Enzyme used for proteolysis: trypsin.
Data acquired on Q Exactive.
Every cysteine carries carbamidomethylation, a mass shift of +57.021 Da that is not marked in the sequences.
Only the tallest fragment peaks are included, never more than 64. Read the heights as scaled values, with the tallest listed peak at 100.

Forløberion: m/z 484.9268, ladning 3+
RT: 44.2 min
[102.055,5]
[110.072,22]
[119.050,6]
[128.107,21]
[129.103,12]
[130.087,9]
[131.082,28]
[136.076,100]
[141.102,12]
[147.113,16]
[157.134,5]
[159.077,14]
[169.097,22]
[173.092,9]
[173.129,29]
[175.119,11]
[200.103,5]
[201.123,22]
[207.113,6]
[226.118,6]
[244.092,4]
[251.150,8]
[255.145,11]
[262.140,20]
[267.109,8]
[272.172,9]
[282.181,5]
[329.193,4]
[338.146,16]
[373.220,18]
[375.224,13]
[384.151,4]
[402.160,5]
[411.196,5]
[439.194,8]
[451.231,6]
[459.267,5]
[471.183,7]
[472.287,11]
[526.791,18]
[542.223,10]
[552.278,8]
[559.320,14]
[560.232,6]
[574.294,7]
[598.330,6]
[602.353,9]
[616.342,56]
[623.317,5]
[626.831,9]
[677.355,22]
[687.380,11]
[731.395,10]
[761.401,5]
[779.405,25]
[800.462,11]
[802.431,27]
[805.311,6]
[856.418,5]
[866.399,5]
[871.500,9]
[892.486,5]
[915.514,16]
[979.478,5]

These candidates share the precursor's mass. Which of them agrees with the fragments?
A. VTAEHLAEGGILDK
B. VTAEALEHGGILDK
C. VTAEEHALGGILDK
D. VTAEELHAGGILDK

A - VTAEHLAEGGILDK.

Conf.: 99%
Fragment matches: 173.129 is a2 | 802.431 is y8 | 201.123 is b2 | 110.072 is H immonium | 677.355 is y13^2 | 262.140 is y2 | 526.791 is y10^2 | 147.113 is y1 | 915.514 is y9 | 338.146 is internal AEH | 375.224 is y3 | 129.103 is y1-H2O | 731.395 is y7 | 602.353 is y6 | 626.831 is y12^2 | 130.087 is y1-NH3 | 439.194 is internal TAEH | 451.231 is internal AEHL | 102.055 is E immonium | 244.092 is internal EGG